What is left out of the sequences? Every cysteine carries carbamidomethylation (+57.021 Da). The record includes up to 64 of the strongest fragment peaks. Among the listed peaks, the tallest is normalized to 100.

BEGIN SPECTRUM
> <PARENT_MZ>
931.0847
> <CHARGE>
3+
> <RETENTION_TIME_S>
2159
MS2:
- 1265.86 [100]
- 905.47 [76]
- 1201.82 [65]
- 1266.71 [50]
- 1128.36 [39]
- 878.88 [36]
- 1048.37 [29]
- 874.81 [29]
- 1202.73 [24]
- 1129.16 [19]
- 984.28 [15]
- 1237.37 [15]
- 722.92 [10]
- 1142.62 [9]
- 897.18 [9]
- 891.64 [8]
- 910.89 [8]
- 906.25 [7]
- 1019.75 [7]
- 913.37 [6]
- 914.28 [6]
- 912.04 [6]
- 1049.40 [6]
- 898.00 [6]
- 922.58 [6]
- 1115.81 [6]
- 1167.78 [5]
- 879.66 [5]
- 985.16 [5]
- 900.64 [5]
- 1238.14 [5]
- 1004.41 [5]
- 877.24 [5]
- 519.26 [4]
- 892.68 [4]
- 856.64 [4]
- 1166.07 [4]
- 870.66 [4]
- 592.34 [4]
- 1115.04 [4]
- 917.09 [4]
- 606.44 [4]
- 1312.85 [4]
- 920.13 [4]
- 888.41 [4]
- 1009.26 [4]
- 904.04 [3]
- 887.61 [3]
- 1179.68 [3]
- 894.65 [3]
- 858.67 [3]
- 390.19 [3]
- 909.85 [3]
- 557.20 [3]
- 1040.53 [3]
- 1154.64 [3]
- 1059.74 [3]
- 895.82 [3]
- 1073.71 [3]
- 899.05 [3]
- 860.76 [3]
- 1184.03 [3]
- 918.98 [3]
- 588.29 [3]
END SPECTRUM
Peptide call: TCGAFCGALAALSAMYGEERPSTQDK, probability 0.90
Theoretical neutral mass: 2790.2411 Da | Bond coverage: 5 of 25 | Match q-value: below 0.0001 | Precursor neutral mass: 2790.232 Da
Peaks accounted for: 519.26 b5-18; 856.64 y15^2; 891.64 y25-18^3 or y16^2; 984.28 y18^2; 1048.37 y20^2; 1128.36 y21^2; 1201.82 y22^2 or b23^2; 1237.37 y23^2; 1265.86 y24^2 or b24^2

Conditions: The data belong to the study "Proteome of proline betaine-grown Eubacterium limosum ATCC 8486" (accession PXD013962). Sample organism: Eubacterium limosum. Recorded for this sample: strain: ATCC 8486; material: cells; medium: defined medium with 50 mM proline betaine; treatment: growth substrate proline betaine. The peptides come from proteins digested with trypsin. Run on Orbitrap Fusion. Fragment m/z values are accurate only to about 0.5.